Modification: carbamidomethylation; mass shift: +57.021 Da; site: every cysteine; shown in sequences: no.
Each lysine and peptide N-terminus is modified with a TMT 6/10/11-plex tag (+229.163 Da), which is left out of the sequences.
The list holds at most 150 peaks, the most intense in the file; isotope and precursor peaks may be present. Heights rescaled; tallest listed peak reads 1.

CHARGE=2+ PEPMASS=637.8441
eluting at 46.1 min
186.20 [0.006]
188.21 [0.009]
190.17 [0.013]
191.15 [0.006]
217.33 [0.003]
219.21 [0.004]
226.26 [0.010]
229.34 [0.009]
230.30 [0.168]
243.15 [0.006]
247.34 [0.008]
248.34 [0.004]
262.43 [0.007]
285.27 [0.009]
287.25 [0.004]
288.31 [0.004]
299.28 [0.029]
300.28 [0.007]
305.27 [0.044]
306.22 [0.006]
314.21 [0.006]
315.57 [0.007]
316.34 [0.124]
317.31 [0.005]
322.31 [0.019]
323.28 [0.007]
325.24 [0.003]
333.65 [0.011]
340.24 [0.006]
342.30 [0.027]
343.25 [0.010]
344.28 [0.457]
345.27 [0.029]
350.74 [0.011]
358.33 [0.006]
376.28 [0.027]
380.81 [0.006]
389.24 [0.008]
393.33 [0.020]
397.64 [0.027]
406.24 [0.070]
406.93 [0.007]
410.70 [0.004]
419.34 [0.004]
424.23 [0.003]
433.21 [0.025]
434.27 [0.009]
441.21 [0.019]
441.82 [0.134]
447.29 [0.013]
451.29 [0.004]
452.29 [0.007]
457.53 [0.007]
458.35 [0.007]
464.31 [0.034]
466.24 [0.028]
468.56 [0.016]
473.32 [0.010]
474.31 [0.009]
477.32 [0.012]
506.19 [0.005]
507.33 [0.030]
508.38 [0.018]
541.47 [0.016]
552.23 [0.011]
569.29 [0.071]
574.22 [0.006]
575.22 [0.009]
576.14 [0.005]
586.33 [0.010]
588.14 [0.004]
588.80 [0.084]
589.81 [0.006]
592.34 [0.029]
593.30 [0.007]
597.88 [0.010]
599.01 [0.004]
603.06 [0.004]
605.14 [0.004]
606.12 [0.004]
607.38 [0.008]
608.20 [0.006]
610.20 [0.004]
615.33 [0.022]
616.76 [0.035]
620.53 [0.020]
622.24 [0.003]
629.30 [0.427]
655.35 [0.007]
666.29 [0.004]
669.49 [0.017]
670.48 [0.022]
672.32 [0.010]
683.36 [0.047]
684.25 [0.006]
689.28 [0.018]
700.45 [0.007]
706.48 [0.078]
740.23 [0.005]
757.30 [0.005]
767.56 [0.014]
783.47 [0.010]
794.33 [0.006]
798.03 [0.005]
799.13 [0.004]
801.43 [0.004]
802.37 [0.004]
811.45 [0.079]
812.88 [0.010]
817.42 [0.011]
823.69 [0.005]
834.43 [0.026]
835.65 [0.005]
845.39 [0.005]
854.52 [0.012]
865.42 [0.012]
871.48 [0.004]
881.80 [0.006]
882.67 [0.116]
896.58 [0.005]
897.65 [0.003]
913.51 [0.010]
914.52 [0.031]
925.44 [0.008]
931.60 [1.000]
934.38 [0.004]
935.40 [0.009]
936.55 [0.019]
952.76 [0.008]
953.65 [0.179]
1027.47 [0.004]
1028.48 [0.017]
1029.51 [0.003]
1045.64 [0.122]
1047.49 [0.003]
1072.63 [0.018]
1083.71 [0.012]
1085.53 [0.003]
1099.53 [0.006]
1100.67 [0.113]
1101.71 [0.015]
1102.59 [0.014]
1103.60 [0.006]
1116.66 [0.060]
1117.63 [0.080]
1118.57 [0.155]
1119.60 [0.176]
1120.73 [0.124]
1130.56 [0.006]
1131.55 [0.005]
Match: NPQNQAAFR, 0.99
Modifications: only the fixed ones | Elemental formula: C52[13C]4H88N17[15N]O16 | Precursor mass error: +0.5 ppm | Explained intensity: 57% | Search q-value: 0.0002
Fragment matches:
931.60,y8
344.28,b1
629.30,precursor-18^2
953.65,b7
316.34,a1
882.67,b6
1100.67,b8
811.45,b5
706.48,y6
569.29,b3
683.36,b4
305.27,y2-17
464.31,y4
914.52,y8-17
592.34,y5
466.24,y8^2
376.28,y3-17
834.43,y7
393.33,y3
1101.71,b8 13C
593.30,y5 13C
684.25,b4 13C

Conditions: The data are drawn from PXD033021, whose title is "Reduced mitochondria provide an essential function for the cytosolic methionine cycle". The sample under study is from Paratrimastix pyriformis. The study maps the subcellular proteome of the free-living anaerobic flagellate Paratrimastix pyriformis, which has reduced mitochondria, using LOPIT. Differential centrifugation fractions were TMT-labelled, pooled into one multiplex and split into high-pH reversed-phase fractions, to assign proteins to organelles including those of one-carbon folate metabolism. Experimental condition: material: cells; tmt channels: differential centrifugation subcellular fractions (LOPIT). Proteins were subjected to digestion with trypsin. Measured on Orbitrap Fusion (CID). Low-resolution MS/MS; allow 0.5 m/z on fragment masses.